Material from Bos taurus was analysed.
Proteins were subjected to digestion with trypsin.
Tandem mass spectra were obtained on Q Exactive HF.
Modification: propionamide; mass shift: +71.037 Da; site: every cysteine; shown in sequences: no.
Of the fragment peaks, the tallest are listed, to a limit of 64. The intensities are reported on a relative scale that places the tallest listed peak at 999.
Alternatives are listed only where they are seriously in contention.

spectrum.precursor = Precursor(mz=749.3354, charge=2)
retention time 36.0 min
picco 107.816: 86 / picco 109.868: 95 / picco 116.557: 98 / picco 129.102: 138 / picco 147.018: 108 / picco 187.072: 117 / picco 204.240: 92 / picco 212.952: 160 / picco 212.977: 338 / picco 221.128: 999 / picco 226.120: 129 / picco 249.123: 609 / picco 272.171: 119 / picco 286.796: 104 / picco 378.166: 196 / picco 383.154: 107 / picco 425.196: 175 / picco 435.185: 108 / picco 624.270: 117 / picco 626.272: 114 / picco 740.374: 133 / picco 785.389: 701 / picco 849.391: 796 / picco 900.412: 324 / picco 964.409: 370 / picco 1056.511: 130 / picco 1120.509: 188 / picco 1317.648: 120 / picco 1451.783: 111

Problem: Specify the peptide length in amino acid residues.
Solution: It contains 13 residues.

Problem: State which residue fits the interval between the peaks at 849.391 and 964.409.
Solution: Gap 115.018: aspartate (D), residue mass 115.027.

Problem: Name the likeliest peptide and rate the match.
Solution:
1) TFEGVDPQNTSM(+15.99)R (very high)

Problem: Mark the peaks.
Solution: int. EG = 187.072; a2 = 221.128; int. PQ = 226.120; b2 = 249.123; b3 = 378.166; y7 2+ = 425.196; b4 = 435.185; y5 = 624.270; y7-CH4SO = 785.389; y7 = 849.391; y8-CH4SO = 900.412; y8 = 964.409; y10-CH4SO = 1056.511; y10 = 1120.509

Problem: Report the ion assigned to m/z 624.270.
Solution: m/z 624.270 represents y5, namely the last 5 residues (NTSMR), charge 1+.

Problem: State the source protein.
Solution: Rab GDP dissociation inhibitor alpha (GDI1, P21856), residues 157 to 169.

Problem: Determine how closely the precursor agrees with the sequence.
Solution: A theoretical m/z of 749.3356 puts the error at -0.2 ppm.

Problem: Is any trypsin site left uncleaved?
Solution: The peptide contains none.